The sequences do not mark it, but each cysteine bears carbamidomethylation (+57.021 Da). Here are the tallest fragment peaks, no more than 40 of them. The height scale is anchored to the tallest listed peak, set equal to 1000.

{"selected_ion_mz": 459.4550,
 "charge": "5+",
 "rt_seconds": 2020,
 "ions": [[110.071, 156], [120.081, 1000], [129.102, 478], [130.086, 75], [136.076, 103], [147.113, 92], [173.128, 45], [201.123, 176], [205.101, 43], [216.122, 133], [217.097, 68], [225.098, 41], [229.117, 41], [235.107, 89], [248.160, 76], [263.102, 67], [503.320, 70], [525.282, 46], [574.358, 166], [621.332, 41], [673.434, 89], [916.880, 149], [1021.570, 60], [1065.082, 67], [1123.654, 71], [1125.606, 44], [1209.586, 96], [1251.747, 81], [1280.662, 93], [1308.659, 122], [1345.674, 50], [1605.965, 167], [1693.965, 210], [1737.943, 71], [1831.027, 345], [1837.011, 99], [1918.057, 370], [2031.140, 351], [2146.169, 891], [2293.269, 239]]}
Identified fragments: y1 (147.11), y2 (248.16), y5 (503.32), y6 (574.36), y12 (1123.65), y13 (1251.75), y18 (1693.97), y19 (1831.03), y20 (1918.06), y21 (2031.14), y22 (2146.17), b2 (263.10), b19(3+) (621.33), y1-18 (129.10), y1-17 (130.09), a2 (235.11), int. LS-28 (173.13), int. LS (201.12), int. SH (225.10), int. DL (229.12), immonium H (110.07), immonium F (120.08)
Proposed peptide: FDLSHGSAQVKGHGAKVAAALTK
Confidence: very strong, 99%
Chemical formula: C101H165N31O30 | Backbone bonds with an ion: 12 of 22 | Protein: Hemoglobin subunit alpha (HBA, P01966) | Location: 47-69 | Species: Bos taurus

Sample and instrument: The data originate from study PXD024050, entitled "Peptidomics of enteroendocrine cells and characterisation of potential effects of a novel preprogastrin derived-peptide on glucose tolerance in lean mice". Sample source (organism): Mus musculus. No protease digestion was performed before the peptides were measured. Instrument of acquisition: Q Exactive.